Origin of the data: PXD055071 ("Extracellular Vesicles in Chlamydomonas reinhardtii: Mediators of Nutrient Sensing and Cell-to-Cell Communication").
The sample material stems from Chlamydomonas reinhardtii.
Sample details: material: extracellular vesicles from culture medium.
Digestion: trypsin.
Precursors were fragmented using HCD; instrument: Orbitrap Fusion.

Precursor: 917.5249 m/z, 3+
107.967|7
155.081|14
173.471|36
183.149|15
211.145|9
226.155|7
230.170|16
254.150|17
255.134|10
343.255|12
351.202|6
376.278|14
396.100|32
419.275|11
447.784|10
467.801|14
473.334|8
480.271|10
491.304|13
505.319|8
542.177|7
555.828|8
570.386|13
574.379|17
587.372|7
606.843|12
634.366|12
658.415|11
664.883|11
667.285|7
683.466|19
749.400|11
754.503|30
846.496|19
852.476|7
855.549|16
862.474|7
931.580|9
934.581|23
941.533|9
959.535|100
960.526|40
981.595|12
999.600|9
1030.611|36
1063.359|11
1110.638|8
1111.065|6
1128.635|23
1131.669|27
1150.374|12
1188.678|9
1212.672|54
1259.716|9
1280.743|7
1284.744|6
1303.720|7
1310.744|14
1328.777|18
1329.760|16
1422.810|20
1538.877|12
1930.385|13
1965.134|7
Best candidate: [+229.1629]-NILLATGSEVTPLPGVPIDEEK[+229.1629]
Conf.: confident, 98%
Mods: a TMT 6/10/11-plex tag on the N-terminus and a TMT 6/10/11-plex tag on K22 | Cleavages seen: 14 of 21 | Protein match: Dihydrolipoyl dehydrogenase (CHLRE_18g749847v5, A8J1T4) | Position in protein: 173-194 | Organism: Chlamydomonas reinhardtii | Precursor neutral mass: 2749.553 Da | Order taken from the database: N1-L3, G7-S8, V10-T11, P12-L13, P14-V16
Fragment annotation: internal PG 155.081; internal PL-CO 183.149; internal PL 211.145; tag ion 230.170; internal PGV 254.150; internal PGVP 351.202; y1 376.278; y6^2 480.271; y2 505.319; b3 570.386; y9^2 606.843; y3 634.366; b4 683.466; y4 749.400; b5 754.503; b6 855.549; y5 862.474; y6-H2O 941.533; y6 959.535; b8-H2O 981.595; b8 999.600; b9-H2O 1110.638; b9 1128.635; y9 1212.672; b11-H2O 1310.744; b11 1328.777; y11 1422.810; b13 1538.877